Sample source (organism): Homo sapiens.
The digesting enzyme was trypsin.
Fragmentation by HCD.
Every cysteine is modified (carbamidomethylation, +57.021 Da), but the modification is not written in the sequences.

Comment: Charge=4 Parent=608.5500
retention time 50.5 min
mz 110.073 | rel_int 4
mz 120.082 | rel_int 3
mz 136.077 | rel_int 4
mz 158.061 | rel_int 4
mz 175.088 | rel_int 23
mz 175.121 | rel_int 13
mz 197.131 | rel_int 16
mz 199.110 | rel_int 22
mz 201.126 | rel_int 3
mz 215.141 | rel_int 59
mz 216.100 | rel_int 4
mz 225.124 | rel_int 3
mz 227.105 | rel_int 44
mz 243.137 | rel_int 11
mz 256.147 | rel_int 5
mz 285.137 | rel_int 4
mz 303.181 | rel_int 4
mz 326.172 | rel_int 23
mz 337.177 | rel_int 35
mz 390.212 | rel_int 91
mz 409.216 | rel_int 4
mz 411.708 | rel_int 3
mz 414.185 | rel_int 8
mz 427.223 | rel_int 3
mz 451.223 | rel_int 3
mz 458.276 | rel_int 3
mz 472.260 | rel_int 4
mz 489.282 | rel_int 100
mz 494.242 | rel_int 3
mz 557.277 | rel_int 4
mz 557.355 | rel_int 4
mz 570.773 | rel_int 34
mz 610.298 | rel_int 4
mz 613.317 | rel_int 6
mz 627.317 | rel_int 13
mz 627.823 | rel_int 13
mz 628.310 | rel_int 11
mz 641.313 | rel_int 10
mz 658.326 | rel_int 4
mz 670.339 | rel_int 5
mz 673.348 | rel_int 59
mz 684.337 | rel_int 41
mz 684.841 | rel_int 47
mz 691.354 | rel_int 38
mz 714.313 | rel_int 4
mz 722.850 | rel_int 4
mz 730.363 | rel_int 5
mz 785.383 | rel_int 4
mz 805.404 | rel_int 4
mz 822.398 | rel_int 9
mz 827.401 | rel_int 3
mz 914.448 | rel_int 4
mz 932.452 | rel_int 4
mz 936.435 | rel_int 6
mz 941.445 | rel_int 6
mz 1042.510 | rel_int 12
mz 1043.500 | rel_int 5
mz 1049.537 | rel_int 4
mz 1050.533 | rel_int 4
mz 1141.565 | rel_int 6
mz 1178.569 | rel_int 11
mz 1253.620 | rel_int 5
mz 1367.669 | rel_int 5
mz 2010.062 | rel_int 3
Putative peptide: ELPEVTNSVFHEINM[+15.9949]WVSQR, moderate, 80%; or ELPEVTNSVFHEINMW[+15.9949]VSQR, very weak, 15%
Protein: Monoglyceride lipase (MGLL, Q99685)
Interpreted peaks (best match): y1 (175.12), y2 (303.18), y3 (390.21), y4 (489.28), y6 (822.40), y6^2+ (411.71), y7 (936.44), y8 (1049.54), y9 (1178.57), y10^2+ (658.33), y15^2+ (932.45), y18^3+ (730.36), b2 (243.14), b11 (1253.62), b11^2+ (627.32), b14^2+ (805.40), y4-NH3 (472.26), y11-H2O^2+ (722.85), b2-H2O (225.12), b4-H2O (451.22), a2 (215.14), internal PE-CO (199.11), internal VT (201.13), internal TN (216.10), internal PE (227.11), internal FH (285.14), internal PEV (326.17), internal PEVT (427.22), internal HEIN (494.24), H immonium (110.07), F immonium (120.08), b11^2+ 13C (627.82), y8 13C (1050.53)